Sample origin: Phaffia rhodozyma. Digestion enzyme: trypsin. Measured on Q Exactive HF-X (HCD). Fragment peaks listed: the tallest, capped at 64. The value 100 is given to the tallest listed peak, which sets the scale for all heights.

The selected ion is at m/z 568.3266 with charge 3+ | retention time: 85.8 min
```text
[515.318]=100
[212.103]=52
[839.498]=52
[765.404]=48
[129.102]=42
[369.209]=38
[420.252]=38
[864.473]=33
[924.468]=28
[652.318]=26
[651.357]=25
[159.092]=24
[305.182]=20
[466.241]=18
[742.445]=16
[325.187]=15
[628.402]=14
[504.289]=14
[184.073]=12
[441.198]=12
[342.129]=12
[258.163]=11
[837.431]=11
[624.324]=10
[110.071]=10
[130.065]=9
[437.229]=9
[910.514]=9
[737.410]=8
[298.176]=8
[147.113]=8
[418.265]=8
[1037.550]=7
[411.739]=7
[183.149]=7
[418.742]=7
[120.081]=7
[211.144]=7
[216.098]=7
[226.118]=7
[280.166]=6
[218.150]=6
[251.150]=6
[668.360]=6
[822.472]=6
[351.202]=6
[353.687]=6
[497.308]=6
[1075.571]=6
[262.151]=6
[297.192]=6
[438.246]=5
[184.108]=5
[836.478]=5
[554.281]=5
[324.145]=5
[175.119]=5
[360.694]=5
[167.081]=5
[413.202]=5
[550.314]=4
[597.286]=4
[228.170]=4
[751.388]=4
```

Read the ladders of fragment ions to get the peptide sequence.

The precursor has m/z 568.3266 and charge 3+, which gives a neutral mass of 1701.958 Da.

Stepping through the y ions from the C-terminus, beginning from water plus a proton (19.018):
y1 147.113: +128.095 = K
y2 218.150: +71.037 = A
y3 305.182: +87.032 = S
y4 418.265: +113.083 = L/I
y5 515.318: +97.053 = P
y6 628.402: +113.084 = L/I
y7 742.445: +114.043 = N
y8 839.498: +97.053 = P
From the end of the y ladder to the whole peptide (MH+): 863.47 = an unresolved gap

From a start of one proton (1.007), the b ions read from the N-terminal end:
b2 216.098: +215.091 = maybe N + T, or Q + S; order not shown
b4 466.241: +250.143 = maybe H + L/I; order not shown
b5 652.318: +186.077 = W
b6 765.404: +113.086 = L/I
b7 864.473: +99.069 = V
b9 1075.571: +211.098 = maybe N + P; order not shown

These steps get as far as [gap 215.091][gap 250.143]WLVPNLPLSAK, leaving the gaps open. Any L could be I.

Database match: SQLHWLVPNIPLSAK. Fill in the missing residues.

The gap of 215.091 is SQ, calculated 215.091.
The gap of 250.143 is LH, calculated 250.143.
Peptide mass: 1701.957 Da (calculated).

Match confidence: very high, 99%
Peak identities: 110.071 = imm(H) | 129.102 = y1-H2O | 147.113 = y1 | 159.092 = imm(W) | 183.149 = internal IP-CO | 184.108 = internal PN-CO | 211.144 = internal IP | 212.103 = internal PN | 216.098 = b2 | 218.150 = y2 | 251.150 = internal LH | 258.163 = y5++ | 280.166 = internal PLS-H2O | 298.176 = internal PLS | 305.182 = y3 | 324.145 = internal HW | 325.187 = internal PNI | 411.739 = y8-NH3++ | 418.265 = y4 | 420.252 = y8++ | 437.229 = internal LHW | 438.246 = a4 | 466.241 = b4 | 497.308 = y5-H2O | 515.318 = y5 | 550.314 = internal LHWL | 624.324 = a5 | 628.402 = y6 | 652.318 = b5 | 737.410 = a6 | 742.445 = y7 | 765.404 = b6 | 822.472 = y8-NH3 | 836.478 = a7 | 839.498 = y8 | 864.473 = b7 | 1075.571 = b9